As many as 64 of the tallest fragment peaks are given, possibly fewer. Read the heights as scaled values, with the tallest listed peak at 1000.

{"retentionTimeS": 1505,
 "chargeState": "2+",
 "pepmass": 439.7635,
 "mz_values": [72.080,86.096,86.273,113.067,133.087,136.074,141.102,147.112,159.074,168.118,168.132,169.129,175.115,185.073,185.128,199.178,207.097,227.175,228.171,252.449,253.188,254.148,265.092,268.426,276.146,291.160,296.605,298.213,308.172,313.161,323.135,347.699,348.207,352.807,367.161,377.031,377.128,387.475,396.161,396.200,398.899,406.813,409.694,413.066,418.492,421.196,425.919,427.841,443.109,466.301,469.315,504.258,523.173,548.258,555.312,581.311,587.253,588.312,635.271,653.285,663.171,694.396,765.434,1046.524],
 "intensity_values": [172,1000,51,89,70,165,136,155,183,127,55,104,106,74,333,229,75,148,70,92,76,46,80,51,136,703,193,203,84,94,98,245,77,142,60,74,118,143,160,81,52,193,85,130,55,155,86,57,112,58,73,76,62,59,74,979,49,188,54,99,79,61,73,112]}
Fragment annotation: 581.31: y5 | 291.16: y5^2 | 694.40: y6 +I | 347.70: y6^2 | 765.43: y7 +A | 185.13: b2 +LA | 298.21: b3 +I | 466.30: b5 +PA | 396.20: y3-17 | 86.10: Imm-L/I
Putative peptide: LAIPAHTR 85%
Mods: none | Elemental formula: C39H67N13O10 | Calculated mass: 877.5134 Da | Explained intensity: 40% | Bonds covered: 4 of 7 | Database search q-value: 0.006 | Protein match: Adrenodoxin-like protein (L484_014485, W9RU39) | Residues whose order the peaks leave open: P4-A5, H6-R8

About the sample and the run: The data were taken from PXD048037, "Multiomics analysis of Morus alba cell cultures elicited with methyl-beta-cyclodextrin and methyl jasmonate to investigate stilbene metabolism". Source organism: Morus alba. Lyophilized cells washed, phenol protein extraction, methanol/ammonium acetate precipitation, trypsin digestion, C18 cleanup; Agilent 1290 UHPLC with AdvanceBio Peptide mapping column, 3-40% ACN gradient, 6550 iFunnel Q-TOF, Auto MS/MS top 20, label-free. Sample conditions: material: suspension culture cells; extract: total protein, phenol extraction, tryptic digest. The proteins had been digested by trypsin. Instrument: 6550 iFunnel Q-TOF LC/MS (fragmentation by CID).